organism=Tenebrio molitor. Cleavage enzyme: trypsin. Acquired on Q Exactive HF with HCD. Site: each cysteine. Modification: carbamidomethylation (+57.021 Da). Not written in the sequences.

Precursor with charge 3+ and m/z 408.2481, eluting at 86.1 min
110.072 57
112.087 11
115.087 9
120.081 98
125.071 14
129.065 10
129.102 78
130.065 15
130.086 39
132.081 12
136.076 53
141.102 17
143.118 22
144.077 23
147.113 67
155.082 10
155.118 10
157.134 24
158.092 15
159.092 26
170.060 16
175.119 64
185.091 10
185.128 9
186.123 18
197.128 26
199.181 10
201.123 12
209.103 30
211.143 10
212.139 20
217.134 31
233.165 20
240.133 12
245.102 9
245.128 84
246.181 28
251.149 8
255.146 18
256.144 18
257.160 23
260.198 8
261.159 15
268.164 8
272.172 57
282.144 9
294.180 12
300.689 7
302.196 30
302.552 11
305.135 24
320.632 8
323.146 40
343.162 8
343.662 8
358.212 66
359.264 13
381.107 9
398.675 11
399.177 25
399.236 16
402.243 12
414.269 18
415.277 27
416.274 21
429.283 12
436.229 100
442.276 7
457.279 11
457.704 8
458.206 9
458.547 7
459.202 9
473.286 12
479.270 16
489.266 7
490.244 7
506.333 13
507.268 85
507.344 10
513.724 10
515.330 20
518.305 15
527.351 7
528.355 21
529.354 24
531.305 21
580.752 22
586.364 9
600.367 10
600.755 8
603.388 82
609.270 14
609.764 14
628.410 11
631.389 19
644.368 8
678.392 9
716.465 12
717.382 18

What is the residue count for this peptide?
Residue count: 11.

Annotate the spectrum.
147.113 is y1 +K, 246.181 is y2 +V, 359.264 is y3 +I, 506.333 is y4 +F, 603.388 is y5 +P, 302.196 is y5^2+, 716.465 is y6 +L, 209.103 is b2 +HA, 323.146 is b3 +N, 436.229 is b4 +L, 507.268 is b5 +A, 129.102 is y1-18, 130.086 is y1-17, 586.364 is y5-17, 305.135 is b3-18, 490.244 is b5-17, 245.128 is b5-18^2+, 479.270 is a5, 402.243 is p-18^3+, 358.212 is internal LPF, 457.279 is internal PFIV, 110.072 is immonium H, 120.081 is immonium F

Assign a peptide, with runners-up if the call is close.
HANLALPFIVK, 99%